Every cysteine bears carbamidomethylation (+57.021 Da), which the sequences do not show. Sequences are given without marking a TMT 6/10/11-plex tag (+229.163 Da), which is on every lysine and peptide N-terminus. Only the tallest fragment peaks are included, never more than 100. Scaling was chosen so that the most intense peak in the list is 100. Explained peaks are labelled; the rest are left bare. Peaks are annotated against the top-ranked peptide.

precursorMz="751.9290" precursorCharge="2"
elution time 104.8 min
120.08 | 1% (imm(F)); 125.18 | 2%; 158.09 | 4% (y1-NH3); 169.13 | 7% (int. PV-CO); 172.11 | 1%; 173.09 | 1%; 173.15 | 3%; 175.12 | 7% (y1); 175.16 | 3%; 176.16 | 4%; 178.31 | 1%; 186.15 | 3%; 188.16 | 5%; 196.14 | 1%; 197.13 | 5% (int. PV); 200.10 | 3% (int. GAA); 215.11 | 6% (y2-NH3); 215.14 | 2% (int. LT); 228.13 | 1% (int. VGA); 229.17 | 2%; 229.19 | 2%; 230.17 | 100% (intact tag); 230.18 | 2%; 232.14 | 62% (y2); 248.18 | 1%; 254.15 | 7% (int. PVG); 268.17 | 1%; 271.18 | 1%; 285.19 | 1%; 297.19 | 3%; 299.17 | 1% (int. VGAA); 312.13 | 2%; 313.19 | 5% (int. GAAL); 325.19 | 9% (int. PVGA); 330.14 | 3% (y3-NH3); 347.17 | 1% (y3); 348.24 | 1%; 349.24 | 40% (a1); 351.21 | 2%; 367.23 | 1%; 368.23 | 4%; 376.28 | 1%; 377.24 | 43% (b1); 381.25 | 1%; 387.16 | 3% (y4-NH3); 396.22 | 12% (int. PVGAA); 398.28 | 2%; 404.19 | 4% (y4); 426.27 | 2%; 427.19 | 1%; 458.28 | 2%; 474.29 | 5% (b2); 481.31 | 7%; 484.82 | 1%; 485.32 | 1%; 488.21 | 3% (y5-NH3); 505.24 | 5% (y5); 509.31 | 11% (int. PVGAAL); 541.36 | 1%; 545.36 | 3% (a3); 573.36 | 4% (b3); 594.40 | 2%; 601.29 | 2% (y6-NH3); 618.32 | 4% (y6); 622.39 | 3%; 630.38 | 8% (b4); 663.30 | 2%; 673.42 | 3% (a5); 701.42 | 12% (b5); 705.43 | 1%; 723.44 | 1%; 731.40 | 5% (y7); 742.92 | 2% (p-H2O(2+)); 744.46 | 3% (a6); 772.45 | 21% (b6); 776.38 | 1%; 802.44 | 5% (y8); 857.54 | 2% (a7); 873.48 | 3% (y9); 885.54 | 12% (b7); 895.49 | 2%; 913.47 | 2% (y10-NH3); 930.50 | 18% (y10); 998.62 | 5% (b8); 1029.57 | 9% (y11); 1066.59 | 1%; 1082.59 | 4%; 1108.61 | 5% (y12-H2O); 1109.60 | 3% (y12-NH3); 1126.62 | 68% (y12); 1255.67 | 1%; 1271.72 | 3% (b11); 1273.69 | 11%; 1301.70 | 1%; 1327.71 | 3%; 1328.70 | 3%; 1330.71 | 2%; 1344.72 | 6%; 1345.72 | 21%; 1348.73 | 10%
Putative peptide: FPVGAALLTGDGR 99%
Mods: only the fixed ones; Chemical formula: C65[13C]4H112N17[15N]O19; Precursor mass error: -1.4 ppm; Intensity explained: 80%; Bonds covered: 12 of 12; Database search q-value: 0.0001; Taxon: Mus musculus; Neutral mass: 1501.843 Da; Order not shown by the fragments: none

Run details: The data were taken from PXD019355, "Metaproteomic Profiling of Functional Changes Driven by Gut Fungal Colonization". The sample is from Mus musculus. Proteins were proteolysed with trypsin. Spectra were acquired by HCD fragmentation; the instrument was Orbitrap Fusion Lumos.